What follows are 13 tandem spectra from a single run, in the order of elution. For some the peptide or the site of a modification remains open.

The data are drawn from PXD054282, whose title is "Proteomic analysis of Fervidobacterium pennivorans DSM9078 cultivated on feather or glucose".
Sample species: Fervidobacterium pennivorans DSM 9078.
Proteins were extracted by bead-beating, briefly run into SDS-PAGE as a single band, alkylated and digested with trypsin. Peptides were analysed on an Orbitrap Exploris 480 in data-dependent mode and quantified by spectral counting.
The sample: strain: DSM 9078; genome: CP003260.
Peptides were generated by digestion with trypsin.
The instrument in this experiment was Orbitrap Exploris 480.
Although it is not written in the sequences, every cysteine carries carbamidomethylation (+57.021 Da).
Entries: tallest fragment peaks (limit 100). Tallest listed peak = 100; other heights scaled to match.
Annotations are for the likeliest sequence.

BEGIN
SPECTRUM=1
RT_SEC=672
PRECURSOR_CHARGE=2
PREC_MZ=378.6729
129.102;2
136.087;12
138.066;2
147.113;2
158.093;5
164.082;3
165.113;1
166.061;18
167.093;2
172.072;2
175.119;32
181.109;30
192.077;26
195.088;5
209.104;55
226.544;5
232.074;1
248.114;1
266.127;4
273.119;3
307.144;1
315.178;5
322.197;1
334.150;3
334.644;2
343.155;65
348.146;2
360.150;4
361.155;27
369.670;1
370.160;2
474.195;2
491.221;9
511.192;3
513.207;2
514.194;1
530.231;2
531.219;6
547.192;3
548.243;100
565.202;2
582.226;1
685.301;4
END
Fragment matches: 175.119 [y1 +R]; 491.221 [y4 +NSD]; 548.243 [y5 +G]; 685.301 [y6 +H]; 343.155 [y6++]; 209.104 [b2 +AH]; 266.127 [b3 +G]; 582.226 [b6 +NSD]; 158.093 [y1-NH3]; 273.119 [y2-NH3]; 360.150 [y3-NH3]; 474.195 [y4-NH3]; 530.231 [y5-H2O]; 531.219 [y5-NH3]; 334.150 [y6-H2O++]; 334.644 [y6-NH3++]; 248.114 [b3-H2O]; 565.202 [b6-NH3]; 181.109 [a2]; 369.670 [parent-H2O++]; 370.160 [parent-NH3++]; 167.093 [internal HG-CO]; 172.072 [internal GN]; 195.088 [internal HG]
Leading candidate: AHGNSDR
ID confidence: medium, 70%
Could also be: none

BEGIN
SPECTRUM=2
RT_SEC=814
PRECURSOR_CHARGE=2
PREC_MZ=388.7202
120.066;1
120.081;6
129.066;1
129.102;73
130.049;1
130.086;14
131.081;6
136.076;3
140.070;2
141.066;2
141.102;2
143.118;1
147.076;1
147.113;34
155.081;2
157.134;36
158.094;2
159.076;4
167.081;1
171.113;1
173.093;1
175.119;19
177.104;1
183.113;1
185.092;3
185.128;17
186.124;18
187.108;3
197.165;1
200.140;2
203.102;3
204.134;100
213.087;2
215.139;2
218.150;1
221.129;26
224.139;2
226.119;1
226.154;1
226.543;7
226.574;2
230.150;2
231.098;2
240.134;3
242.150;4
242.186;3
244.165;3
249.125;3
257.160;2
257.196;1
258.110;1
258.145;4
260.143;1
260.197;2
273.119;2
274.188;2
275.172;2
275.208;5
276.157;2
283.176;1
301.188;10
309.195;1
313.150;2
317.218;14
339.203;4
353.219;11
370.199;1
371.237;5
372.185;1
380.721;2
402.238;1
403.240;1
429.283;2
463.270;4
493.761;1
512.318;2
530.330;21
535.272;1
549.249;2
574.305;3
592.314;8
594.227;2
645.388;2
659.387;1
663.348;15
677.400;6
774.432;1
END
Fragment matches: 147.113 [y1 +K]; 275.208 [y2 +K]; 463.270 [y4 +GM]; 592.314 [y5 +E]; 663.348 [y6 +A]; 185.128 [b2 +LA]; 129.102 [y1-H2O]; 130.086 [y1-NH3]; 257.196 [y2-H2O]; 574.305 [y5-H2O]; 157.134 [a2]; 258.110 [internal AEG]
Leading candidate: LAEGMKK
ID confidence: medium, 75%
Could also be: none

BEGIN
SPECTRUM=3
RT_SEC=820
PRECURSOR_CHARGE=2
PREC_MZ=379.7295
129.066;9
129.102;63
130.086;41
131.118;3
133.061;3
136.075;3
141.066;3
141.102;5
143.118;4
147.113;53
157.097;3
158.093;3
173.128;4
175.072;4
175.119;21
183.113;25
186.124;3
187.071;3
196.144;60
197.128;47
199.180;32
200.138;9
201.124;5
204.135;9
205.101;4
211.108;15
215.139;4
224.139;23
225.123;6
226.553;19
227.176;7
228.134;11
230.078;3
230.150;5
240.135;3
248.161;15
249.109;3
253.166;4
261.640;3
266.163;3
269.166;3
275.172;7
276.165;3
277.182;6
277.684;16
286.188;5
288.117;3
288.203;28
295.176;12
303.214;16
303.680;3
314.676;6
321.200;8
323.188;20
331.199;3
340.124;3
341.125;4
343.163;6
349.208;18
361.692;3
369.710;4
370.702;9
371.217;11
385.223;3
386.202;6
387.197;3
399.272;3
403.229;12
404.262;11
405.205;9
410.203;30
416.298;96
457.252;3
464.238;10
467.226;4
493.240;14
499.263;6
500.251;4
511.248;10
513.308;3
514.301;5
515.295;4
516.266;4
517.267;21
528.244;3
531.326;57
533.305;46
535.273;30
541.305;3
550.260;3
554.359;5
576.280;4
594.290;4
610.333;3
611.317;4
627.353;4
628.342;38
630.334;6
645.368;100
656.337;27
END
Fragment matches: none made
Leading candidate: unidentified

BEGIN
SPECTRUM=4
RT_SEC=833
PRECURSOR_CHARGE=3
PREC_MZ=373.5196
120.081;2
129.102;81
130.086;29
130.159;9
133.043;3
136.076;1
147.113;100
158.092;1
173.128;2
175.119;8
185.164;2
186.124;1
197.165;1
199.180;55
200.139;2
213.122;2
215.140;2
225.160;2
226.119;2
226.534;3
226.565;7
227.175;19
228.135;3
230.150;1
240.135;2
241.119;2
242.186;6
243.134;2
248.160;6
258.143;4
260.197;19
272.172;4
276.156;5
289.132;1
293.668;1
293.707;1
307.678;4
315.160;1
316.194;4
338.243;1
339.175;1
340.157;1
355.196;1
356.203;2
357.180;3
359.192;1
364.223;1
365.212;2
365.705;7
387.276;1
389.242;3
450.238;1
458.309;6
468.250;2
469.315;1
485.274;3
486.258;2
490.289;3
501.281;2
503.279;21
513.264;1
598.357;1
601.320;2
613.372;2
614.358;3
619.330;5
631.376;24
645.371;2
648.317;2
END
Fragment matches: none made
Leading candidate: no peptide assigned

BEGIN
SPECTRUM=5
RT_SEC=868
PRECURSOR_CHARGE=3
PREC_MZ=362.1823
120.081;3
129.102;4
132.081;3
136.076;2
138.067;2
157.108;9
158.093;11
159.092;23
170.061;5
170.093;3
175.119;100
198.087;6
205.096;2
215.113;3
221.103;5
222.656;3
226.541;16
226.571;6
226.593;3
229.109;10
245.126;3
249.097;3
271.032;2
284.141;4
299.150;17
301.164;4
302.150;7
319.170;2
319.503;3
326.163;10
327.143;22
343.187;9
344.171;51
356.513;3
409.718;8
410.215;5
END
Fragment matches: none made
Leading candidate: no reliable match

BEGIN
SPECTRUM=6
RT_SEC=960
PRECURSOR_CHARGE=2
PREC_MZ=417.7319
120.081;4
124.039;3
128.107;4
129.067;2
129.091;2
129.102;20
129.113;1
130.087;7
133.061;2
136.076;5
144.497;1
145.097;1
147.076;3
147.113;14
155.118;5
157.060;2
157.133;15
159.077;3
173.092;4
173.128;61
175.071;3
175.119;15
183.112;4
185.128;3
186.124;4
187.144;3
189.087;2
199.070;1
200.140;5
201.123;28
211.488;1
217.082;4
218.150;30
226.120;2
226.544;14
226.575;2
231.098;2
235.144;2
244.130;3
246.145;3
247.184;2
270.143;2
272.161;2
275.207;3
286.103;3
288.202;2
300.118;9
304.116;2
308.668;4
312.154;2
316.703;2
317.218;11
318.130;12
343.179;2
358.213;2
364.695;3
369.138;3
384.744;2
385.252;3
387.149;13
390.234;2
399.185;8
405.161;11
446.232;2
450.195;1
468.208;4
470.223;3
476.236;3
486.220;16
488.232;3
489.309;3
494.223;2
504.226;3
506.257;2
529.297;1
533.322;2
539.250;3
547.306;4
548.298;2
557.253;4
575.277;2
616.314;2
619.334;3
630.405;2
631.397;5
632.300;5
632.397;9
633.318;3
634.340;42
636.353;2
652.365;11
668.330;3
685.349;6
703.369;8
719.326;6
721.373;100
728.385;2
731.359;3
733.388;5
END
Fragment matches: 147.113 [y1 +K]; 218.150 [y2 +A]; 317.218 [y3 +V]; 547.306 [y5 +ET]; 634.340 [y6 +S]; 721.373 [y7 +S]; 201.123 [b2 +IS]; 129.102 [y1-H2O]; 130.087 [y1-NH3]; 200.140 [y2-H2O]; 529.297 [y5-H2O]; 308.668 [y6-H2O++]; 183.112 [b2-H2O]; 270.143 [b3-H2O]; 399.185 [b4-H2O]; 173.128 [a2]; 147.076 [internal SS-CO]; 157.060 [internal SS-H2O]; 175.071 [internal SS]; 189.087 [internal SE-CO]; 199.070 [internal SE-H2O]; 217.082 [internal SE]; 231.098 [internal ET]; 272.161 [internal TVA]; 286.103 [internal SSE-H2O]; 300.118 [internal SET-H2O]; 304.116 [internal SSE]; 318.130 [internal SET]; 405.161 [internal SSET]
Leading candidate: ISSETVAK
ID confidence: fairly high, 90%
Could also be: none

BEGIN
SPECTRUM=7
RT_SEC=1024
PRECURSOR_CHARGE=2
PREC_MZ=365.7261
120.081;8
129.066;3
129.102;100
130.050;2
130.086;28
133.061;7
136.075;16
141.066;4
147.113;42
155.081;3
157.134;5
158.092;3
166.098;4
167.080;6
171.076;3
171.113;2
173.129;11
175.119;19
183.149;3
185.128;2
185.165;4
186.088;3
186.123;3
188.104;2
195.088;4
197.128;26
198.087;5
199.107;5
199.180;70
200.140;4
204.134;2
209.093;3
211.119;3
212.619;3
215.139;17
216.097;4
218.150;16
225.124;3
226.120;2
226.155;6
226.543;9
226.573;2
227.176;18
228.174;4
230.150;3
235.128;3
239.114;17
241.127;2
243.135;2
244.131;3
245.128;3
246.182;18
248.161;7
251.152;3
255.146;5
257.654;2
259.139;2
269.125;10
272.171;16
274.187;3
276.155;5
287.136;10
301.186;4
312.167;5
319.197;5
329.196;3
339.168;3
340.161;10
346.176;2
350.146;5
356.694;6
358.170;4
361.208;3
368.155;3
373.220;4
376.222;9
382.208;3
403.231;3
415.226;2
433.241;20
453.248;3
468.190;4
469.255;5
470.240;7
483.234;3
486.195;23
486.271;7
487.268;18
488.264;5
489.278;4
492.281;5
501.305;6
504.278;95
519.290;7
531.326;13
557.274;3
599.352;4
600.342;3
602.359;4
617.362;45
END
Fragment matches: 147.113 [y1 +K]; 218.150 [y2 +A]; 319.197 [y3 +T]; 376.222 [y4 +G]; 433.241 [y5 +G]; 504.278 [y6 +A]; 617.362 [y7 +L]; 227.176 [b2 +IL]; 129.102 [y1-H2O]; 130.086 [y1-NH3]; 200.140 [y2-H2O]; 301.186 [y3-H2O]; 415.226 [y5-H2O]; 486.271 [y6-H2O]; 244.131 [y6-NH3++]; 599.352 [y7-H2O]; 199.180 [a2]; 186.088 [internal AGG]; 198.087 [internal GGT-H2O]; 216.097 [internal GGT]; 287.136 [internal AGGT]
Leading candidate: ILAGGTAK
ID confidence: high, 99%
Could also be: none

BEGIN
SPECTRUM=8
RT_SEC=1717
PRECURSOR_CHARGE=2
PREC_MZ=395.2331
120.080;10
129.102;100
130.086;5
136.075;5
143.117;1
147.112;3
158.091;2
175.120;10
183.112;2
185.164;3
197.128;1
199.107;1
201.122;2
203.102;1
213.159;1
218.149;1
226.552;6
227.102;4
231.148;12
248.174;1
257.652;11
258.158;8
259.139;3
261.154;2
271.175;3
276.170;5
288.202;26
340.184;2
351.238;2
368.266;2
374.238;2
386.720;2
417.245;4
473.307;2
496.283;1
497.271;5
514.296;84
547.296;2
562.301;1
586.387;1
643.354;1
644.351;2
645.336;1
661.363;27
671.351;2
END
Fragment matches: none made
Leading candidate: none found

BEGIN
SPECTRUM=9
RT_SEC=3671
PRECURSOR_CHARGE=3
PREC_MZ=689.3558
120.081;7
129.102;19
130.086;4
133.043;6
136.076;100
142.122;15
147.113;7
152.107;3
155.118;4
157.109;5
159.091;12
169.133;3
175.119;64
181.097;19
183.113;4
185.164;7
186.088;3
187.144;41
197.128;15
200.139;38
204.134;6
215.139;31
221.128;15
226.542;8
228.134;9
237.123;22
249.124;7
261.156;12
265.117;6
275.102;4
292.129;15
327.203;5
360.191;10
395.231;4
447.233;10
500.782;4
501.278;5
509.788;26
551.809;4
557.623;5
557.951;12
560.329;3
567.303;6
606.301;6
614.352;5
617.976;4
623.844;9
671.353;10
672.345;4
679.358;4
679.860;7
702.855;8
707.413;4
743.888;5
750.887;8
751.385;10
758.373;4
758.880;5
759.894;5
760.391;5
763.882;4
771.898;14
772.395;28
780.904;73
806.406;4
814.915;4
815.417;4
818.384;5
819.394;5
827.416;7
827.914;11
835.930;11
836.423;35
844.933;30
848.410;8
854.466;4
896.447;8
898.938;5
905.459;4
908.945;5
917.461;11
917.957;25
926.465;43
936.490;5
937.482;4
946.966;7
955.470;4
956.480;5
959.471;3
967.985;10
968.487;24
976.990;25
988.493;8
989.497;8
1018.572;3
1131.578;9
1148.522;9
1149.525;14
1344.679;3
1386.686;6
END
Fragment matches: 175.119 [y1 +R]; 614.352 [y4 +PWR]; 1018.572 [y7 +FTR]; 509.788 [y7++]; 567.303 [y8++ +D]; 623.844 [y9++ +I]; 780.904 [y12++ +GQE]; 844.933 [y13++ +Q]; 926.465 [y14++ +Y]; 617.976 [y14+++]; 976.990 [y15++ +T]; 215.139 [b2 +IT]; 157.109 [y1-H2O]; 854.466 [y6-NH3]; 500.782 [y7-H2O++]; 501.278 [y7-NH3++]; 679.358 [y10-H2O++]; 743.888 [y11-NH3++]; 771.898 [y12-H2O++]; 772.395 [y12-NH3++]; 835.930 [y13-H2O++]; 836.423 [y13-NH3++]; 917.461 [y14-H2O++]; 917.957 [y14-NH3++]; 967.985 [y15-H2O++]; 197.128 [b2-H2O]; 360.191 [b3-H2O]; 187.144 [a2]; 186.088 [internal QG]; 221.128 [internal FT-CO]; 237.123 [internal TY-CO]; 249.124 [internal FT]; 265.117 [internal TY]; 292.129 [internal YQ]; 120.081 [Imm-F]; 136.076 [Imm-Y]; 159.091 [Imm-W]
Leading candidate: ITYQGQEIDFTRPWRR
ID confidence: high, 98%
Could also be: none

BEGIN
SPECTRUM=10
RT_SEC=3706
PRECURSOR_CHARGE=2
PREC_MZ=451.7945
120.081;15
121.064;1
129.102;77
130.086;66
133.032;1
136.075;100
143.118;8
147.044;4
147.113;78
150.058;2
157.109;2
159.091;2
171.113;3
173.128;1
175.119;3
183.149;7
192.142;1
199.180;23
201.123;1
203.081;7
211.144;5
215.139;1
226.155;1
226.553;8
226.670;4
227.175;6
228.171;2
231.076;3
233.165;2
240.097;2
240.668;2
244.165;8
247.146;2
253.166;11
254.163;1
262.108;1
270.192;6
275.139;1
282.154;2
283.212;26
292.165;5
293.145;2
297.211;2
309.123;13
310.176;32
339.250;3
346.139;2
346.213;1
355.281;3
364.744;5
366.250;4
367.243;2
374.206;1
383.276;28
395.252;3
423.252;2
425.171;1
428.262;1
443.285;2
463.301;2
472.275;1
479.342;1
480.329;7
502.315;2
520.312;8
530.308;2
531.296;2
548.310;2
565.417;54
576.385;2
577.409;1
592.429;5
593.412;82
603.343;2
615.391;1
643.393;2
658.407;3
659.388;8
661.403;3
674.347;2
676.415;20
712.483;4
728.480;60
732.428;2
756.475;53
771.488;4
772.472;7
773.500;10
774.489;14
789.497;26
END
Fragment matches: 147.113 [y1 +K]; 520.312 [y4 +M(ox)LL]; 270.192 [b2 +RL]; 383.276 [b3 +L]; 530.308 [b4 +M(ox)]; 643.393 [b5 +L]; 756.475 [b6 +L]; 129.102 [y1-H2O]; 130.086 [y1-NH3]; 253.166 [b2-NH3]; 366.250 [b3-NH3]; 355.281 [a3]; 502.315 [a4]; 728.480 [a6]; 443.285 [parent-NH3++]; 374.206 [internal LLM(ox)]
Leading candidate: RLLM(ox)LLK
ID confidence: low, 55%
Could also be: none

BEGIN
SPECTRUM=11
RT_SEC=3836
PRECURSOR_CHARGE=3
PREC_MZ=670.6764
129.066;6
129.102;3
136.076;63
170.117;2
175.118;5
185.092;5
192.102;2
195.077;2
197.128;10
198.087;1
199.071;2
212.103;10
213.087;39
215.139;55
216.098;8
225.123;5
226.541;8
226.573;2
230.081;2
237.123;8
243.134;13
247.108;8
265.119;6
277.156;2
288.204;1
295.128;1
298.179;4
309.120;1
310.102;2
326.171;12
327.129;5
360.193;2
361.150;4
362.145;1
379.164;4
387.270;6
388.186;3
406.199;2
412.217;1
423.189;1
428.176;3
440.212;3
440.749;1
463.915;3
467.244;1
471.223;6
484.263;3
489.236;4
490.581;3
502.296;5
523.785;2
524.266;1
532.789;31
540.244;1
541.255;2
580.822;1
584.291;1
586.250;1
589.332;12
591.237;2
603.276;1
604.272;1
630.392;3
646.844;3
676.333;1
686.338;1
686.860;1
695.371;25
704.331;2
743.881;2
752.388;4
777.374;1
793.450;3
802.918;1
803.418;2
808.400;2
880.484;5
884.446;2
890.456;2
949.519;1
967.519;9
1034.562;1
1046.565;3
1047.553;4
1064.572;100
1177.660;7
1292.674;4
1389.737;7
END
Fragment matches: none made
Leading candidate: no confident match

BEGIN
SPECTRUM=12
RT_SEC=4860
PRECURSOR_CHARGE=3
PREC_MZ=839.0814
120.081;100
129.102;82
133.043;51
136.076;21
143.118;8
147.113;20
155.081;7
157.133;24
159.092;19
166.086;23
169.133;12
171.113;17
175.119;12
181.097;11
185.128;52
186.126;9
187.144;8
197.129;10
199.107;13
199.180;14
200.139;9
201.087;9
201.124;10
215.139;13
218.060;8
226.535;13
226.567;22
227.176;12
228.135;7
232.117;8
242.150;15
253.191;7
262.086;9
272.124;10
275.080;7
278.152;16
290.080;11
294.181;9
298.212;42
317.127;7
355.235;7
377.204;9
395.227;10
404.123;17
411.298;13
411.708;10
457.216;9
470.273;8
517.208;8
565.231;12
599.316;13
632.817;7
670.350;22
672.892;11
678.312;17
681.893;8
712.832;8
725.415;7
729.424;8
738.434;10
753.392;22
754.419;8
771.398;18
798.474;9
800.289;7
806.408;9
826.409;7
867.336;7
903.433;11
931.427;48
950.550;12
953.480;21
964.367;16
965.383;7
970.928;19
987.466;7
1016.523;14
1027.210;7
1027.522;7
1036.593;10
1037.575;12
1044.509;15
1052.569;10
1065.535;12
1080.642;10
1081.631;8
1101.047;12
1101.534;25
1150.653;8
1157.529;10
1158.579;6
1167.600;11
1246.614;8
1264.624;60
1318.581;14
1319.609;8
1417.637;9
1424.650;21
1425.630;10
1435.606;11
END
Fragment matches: none made
Leading candidate: no reliable match

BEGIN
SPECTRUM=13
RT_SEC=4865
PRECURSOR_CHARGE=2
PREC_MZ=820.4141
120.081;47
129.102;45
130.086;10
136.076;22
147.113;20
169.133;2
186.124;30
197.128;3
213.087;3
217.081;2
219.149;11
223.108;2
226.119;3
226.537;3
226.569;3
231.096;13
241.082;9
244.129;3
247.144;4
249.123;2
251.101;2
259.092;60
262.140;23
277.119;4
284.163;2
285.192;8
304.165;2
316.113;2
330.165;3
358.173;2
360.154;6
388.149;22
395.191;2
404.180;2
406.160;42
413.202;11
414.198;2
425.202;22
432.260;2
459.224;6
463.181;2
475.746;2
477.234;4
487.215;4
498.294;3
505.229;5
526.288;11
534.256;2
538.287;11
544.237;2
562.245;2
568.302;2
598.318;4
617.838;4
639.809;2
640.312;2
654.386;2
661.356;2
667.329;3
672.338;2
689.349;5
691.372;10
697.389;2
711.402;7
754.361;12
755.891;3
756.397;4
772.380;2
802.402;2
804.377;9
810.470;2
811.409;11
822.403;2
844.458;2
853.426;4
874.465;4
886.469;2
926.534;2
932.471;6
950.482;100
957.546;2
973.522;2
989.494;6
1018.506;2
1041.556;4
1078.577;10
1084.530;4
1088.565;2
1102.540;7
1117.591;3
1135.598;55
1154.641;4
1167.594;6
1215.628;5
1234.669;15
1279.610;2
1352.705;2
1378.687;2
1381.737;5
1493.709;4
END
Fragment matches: none made
Leading candidate: unidentified